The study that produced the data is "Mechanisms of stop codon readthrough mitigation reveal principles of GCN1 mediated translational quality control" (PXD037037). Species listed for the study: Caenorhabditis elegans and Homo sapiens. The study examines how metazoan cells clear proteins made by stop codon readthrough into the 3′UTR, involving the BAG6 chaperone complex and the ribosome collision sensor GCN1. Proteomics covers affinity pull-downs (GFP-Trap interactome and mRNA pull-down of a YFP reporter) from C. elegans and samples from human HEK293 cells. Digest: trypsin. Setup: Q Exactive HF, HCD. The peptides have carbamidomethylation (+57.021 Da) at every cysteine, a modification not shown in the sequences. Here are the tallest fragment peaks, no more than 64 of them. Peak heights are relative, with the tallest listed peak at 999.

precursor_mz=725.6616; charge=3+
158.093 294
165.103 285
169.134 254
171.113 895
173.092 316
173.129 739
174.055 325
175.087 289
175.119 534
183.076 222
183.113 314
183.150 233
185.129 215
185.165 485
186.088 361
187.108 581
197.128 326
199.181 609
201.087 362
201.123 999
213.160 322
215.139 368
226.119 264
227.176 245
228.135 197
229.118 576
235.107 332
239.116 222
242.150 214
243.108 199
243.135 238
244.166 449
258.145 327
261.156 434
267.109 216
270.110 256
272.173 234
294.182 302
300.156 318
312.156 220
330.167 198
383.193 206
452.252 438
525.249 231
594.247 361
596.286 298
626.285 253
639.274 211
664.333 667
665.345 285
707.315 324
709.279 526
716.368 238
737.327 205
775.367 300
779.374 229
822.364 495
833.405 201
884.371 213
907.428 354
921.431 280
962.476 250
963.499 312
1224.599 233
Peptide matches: {"AVELNHDQM[Oxidation]AEVLDDW[Dioxidation]NK": "90%"}
PTMs: oxidation on M9 and dioxidation on W16
Theoretical neutral mass: 2173.9586 Da
Share of listed intensity explained: 18%
Backbone bonds with an ion: 9 of 17
Protein: 6-phosphogluconate dehydrogenase, decarboxylating (T25B9.9, Q17761)
Taxon: Caenorhabditis elegans
Order taken from the database: A1-V2, L4-D7, M9-E11, D15-W16, N17-K18
Fragment assignments: 171.113 -> b2 | 261.156 -> y2 | 300.156 -> b3 | 594.247 -> y4 | 709.279 -> y5 | 779.374 -> b7 | 822.364 -> y6 | 907.428 -> b8 | 921.431 -> y7